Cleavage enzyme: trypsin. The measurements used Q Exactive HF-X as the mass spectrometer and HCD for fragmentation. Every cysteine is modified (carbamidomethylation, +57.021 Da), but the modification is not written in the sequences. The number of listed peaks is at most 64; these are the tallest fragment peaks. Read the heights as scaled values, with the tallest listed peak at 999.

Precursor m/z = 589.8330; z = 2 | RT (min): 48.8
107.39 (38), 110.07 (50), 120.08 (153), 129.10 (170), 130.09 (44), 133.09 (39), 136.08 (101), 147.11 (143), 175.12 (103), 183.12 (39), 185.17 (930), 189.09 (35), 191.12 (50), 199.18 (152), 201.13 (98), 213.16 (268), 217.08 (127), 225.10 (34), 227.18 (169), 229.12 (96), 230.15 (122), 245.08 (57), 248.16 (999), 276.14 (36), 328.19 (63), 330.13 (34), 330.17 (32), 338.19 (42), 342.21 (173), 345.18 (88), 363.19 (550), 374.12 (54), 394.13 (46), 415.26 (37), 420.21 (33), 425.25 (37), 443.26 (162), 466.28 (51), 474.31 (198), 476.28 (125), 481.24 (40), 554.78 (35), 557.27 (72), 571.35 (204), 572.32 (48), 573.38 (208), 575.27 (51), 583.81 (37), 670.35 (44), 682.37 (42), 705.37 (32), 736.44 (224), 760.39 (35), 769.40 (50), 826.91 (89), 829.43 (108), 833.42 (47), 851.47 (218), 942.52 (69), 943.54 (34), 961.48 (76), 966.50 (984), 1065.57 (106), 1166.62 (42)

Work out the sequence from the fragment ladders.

The precursor ion (m/z 589.8330, charge 2+) has a neutral mass of 1177.651 Da.

y ladder (C-terminus first), start = water + proton (19.018):
y1 175.12: +156.10 = R
y ion 474.31: +299.19 = residues left unassigned
y ion 573.38: +99.07 = V
y ion 736.44: +163.06 = Y
y ion 851.47: +115.03 = D
y ion 966.50: +115.03 = D
y ion 1065.57: +99.07 = V
From: last y ion; to: whole peptide (MH+); difference: 113.09 = L/I

b ions: N-terminus first, starting mass one proton (1.007):
b2 213.16: +212.15 = a mass that would fit L/I + V
b3 328.19: +115.03 = D

What the steps support is LVDDYV[299.19 Da]R; they leave the rest open. Leu and Ile weigh the same, so both are written L.

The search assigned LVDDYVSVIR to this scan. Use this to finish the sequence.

The gap of 299.19 is SVI, calculated 299.185.
Its calculated mass is 1177.634 Da, and the precursor gives 1177.651.

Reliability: firm, 99%
Annotation:
- imm Y, 136.08
- y1, 175.12
- a2, 185.17
- b2, 213.16
- b3, 328.19
- DDY internal, 394.13
- y4, 474.31
- y5, 573.38
- y6, 736.44
- y7, 851.47
- y8, 966.50
- y9, 1065.57
Apparently also in the isolation window: IDEEISHIFSEYRK [z=3] - y1 147.11, b2 229.12, y3 466.28, y5 682.37, y6 829.43, y7 942.52, y9 1166.62